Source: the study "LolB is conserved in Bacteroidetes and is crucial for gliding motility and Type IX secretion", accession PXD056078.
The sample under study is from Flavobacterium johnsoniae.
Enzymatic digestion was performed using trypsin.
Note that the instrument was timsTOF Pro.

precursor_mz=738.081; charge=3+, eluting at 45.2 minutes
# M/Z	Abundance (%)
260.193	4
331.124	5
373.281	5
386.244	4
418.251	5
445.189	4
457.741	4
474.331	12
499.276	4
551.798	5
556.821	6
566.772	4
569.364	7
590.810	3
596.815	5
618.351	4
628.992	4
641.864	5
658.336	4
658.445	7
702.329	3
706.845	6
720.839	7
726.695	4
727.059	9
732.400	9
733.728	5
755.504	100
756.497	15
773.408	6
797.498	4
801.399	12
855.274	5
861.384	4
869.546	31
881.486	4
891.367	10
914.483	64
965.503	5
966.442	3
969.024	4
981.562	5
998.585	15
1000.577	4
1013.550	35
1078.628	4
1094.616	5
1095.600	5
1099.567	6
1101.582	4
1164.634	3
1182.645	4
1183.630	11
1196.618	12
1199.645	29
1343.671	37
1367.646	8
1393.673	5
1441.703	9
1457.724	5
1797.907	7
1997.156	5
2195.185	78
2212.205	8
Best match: TDDLKEVIVSNENPALTIIK - 99%
Modifications: none; Chemical formula: C97H166N24O34; Theoretical neutral mass: 2211.1998 Da; Cleavages seen: 13 of 19; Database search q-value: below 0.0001; Measured neutral mass: 2211.221 Da; Stretches of unproven order: T1-L4, K5-E6, A15-L16, I19-K20
Matched peaks: {"755.504": "y7", "914.483": "b8", "1343.671": "b12", "1013.550": "b9", "869.546": "y8", "1199.645": "y11", "998.585": "y9", "474.331": "y4", "1196.618": "b11-H2O", "801.399": "b7", "732.400": "parent-NH3^3", "2212.205": "parent", "720.839": "b13-NH3^2", "658.445": "y6", "556.821": "y10^2", "773.408": "a7", "981.562": "y9-NH3", "1457.724": "b13", "373.281": "y3", "331.124": "SNE internal", "1095.600": "y10-NH3", "1094.616": "y10-H2O", "1182.645": "y11-NH3", "457.741": "b8^2", "445.189": "b4", "260.193": "y2", "702.329": "b6"}